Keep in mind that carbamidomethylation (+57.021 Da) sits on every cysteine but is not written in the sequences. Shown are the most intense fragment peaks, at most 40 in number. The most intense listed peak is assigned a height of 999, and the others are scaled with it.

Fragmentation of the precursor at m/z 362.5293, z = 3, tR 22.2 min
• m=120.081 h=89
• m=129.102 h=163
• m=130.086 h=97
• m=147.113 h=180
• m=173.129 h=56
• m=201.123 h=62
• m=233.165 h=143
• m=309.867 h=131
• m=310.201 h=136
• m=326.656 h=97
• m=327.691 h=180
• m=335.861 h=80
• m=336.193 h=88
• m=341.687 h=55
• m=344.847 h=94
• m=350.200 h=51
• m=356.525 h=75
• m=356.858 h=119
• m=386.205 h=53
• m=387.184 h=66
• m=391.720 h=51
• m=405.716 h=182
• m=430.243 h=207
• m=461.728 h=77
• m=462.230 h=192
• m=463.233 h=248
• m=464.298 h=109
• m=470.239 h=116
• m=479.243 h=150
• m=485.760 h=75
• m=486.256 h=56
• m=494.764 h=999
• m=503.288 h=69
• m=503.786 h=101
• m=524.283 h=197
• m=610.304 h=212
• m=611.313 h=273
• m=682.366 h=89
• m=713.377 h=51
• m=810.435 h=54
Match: PERWLQEK
Match probability: 0.99
Also possible: none
PTMs: none
Chemical formula: C49H76N14O14
Error: -0.4 ppm
Cleavages seen: 5 of 7
Peak annotations: {"y1-H2O": 129.102, "y1-NH3": 130.086, "y1": 147.113, "b5^2+": 341.687, "precursor-H2O^3+": 356.525, "precursor-NH3^3+": 356.858, "y3-H2O": 386.205, "y3-NH3": 387.184, "b6^2+": 405.716, "y6^2+": 430.243, "b7-NH3^2+": 461.728, "b7^2+": 470.239, "y7-H2O^2+": 485.760, "y7-NH3^2+": 486.256, "y7^2+": 494.764, "b5": 682.366}

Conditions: Sample conditions: run type: standard. Fragment ions were generated by HCD. Source: synthetic peptides.